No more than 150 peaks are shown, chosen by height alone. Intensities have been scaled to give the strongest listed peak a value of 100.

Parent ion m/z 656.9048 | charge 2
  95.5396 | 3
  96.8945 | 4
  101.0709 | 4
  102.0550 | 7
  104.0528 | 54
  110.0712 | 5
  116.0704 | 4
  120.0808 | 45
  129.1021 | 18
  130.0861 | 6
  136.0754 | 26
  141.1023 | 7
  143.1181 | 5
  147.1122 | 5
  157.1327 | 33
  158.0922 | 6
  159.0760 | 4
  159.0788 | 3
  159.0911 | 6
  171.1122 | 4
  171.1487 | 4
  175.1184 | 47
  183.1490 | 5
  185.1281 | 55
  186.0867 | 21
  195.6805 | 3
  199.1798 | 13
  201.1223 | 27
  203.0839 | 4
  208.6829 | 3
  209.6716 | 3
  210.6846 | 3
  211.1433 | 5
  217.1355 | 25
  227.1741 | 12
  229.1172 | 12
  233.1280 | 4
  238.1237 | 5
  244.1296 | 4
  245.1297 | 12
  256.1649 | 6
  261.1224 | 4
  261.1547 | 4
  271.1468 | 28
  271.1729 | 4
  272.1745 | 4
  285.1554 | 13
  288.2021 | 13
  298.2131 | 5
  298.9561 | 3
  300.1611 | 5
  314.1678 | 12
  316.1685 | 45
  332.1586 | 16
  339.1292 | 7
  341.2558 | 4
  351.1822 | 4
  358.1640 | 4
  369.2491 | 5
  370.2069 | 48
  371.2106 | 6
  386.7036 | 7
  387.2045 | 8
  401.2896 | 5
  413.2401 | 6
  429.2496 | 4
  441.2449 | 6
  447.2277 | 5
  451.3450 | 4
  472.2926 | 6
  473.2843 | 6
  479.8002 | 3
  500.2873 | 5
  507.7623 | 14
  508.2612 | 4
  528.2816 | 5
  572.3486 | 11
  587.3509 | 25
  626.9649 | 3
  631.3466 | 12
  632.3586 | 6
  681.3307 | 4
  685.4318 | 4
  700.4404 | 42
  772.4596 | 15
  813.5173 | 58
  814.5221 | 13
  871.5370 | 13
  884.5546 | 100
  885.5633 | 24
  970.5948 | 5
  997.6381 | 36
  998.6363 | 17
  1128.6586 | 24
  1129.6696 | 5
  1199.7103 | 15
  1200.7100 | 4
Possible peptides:
1) LAMLAILE(cam)LLR | good, 90%
Modified residues: carbamidomethylation on E8; Chemical formula: C60H109N15O15S; Theoretical neutral mass: 1311.7948 Da; Precursor mass error: +0.2 ppm; Explained intensity: 54%; Source protein: Protein fucoxanthin chlorophyll a/c protein (PTTT1_LOCUS22645, A0A8J9S671); Location: 161-171; Neutral mass: 1311.795 Da
Fragment assignments:
175.12	y1
288.20	y2
401.29	y3
587.35	y4
700.44	y5
813.52	y6
884.55	y7
997.64	y8
1199.71	y10
185.13	b2
316.17	b3
429.25	b4
500.29	b5
158.09	y1-NH3
271.17	y2-NH3
157.13	a2
472.29	a5
199.18	IL-CO internal
203.08	AM internal
217.14	ML-CO internal
227.17	IL internal
245.13	ML internal
298.21	LAI internal
387.20	AMLA internal
413.24	ILE(cam) internal
104.05	M immonium
814.52	y6 isotope
885.56	y7 isotope
998.64	y8 isotope
1200.71	y10 isotope

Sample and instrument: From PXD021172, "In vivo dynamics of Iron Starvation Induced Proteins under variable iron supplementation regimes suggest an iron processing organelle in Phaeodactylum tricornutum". Source organism: Phaeodactylum tricornutum. Conditions of this sample: material: cells. Proteolytic enzyme: trypsin. The mass spectrometer was Q Exactive Plus.